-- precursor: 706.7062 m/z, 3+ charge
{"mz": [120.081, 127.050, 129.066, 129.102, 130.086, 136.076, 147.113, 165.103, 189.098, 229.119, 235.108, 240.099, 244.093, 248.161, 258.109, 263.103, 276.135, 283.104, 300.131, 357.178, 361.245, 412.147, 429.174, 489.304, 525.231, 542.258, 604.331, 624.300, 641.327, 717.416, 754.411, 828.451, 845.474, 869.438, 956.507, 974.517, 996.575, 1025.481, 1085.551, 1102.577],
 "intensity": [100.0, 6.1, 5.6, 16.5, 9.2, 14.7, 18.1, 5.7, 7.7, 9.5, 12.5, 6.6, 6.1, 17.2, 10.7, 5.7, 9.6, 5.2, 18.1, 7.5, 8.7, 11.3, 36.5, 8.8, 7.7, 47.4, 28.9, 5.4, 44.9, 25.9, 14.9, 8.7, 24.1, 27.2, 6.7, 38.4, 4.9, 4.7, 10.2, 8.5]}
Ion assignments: 120.081 is imm(F) | 129.102 is y(1)-H2O | 130.086 is y(1)-NH3 | 147.113 is y(1) | 229.119 is int(ID) | 235.108 is int(DF-CO) | 240.099 is int(QE-H2O) | 244.093 is int(DQ) | 248.161 is y(2) | 258.109 is int(QE) | 263.103 is int(DF) | 276.135 is int(FQ) | 283.104 is b(2)-NH3 | 300.131 is b(2) | 357.178 is int(QID) | 361.245 is y(3) | 412.147 is b(3)-NH3 | 429.174 is b(3) | 489.304 is y(4) | 525.231 is b(4)-NH3 | 542.258 is b(4) | 604.331 is y(5) | 624.300 is b(5)-NH3 | 641.327 is b(5) | 717.416 is y(6) | 754.411 is b(6) | 828.451 is y(7)-NH3 | 845.474 is y(7) | 869.438 is b(7) | 956.507 is y(8)-H2O | 974.517 is y(8) | 1085.551 is y(9)-NH3 | 1102.577 is y(9)
Ranking:
1) (cam)-NQEIVIDFQEQIDQLTK: likely
Precursor neutral mass: 2117.097 Da

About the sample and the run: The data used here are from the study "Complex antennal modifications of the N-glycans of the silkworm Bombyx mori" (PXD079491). The analysed material came from Bombyx mori. The study characterises the N-glycome and N-glycoproteome of the silkworm Bombyx mori larvae and pupae, including virus-susceptible and virus-resistant strains, and finds glucuronylated and phosphorylcholine-modified glycans. The deposited run is a HILIC-enriched tryptic glycopeptide sample used to identify which proteins carry these glycans. Silkworm proteins, HILIC-enriched and trypsin-digested in solution (or gel bands in-gel digested), run on an Ultimate 3000 nano-HPLC with PepMap precolumn and a Q Exactive HF by LC-MS/MS. The sample: extract: HILIC glycopeptide enrichment, trypsin in-solution digest. Peptides were generated by digestion with trypsin. The mass spectrometer used was Q Exactive HF, with HCD as the fragmentation method.